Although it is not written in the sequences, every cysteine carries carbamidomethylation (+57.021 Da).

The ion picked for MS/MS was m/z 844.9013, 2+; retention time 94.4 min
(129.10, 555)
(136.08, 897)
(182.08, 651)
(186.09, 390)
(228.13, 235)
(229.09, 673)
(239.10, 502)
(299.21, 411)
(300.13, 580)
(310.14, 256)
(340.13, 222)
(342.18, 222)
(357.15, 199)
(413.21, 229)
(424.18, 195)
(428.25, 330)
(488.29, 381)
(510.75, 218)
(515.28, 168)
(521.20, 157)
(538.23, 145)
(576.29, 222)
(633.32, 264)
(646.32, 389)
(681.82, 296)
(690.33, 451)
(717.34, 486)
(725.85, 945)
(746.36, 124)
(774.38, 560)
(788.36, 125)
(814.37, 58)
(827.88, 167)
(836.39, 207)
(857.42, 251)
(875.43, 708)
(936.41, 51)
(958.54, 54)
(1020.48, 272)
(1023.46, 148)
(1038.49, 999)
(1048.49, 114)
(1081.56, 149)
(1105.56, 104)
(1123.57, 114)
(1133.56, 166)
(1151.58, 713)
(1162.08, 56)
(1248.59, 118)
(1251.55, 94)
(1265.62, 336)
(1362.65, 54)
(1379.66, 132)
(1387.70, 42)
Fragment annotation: 182.08 [y1+], 239.10 [y2+], 310.14 [y3+], 424.18 [y4+], 538.23 [y5+], 814.37 [y7+], 299.21 [b3+], 428.25 [b4+], 515.28 [b5+], 646.32 [b6+], 774.38 [b7+], 875.43 [b8+], 1038.49 [b9+], 1151.58 [b10+], 576.29 [b10++], 1265.62 [b11+], 633.32 [b11++], 1379.66 [b12+], 690.33 [b12++], 725.85 [b13++], 521.20 [y5-NH3+], 857.42 [b8-H2O+], 1020.48 [b9-H2O+], 510.75 [b9-H2O++], 1133.56 [b10-H2O+], 1248.59 [b11-NH3+], 681.82 [b12-NH3++], 717.34 [b13-NH3++], 836.39 [parent-NH3++], 186.09 [int NA], 228.13 [int LN], 229.09 [int NN], 300.13 [int NNA], 342.18 [int LNN], 357.15 [int NNAG], 413.21 [int LNNA], 136.08 [imm. Y]
Likeliest peptide: KAVESMQTYLNNAGY (confident, 99%)
Modified residues: none
Molecular formula: C73H113N19O25S
Share of listed intensity explained: 85%
Cleavages seen: 12 of 14
Organism: Caenorhabditis elegans
Neutral mass: 1687.788 Da

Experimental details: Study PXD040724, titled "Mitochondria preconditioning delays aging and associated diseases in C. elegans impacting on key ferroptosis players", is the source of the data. Species of origin: Caenorhabditis elegans. Recorded for this sample: material: whole worms; extract: tryptic digest of worm lysate. Cleaved with trypsin. What were the spectra measured on? Q Exactive.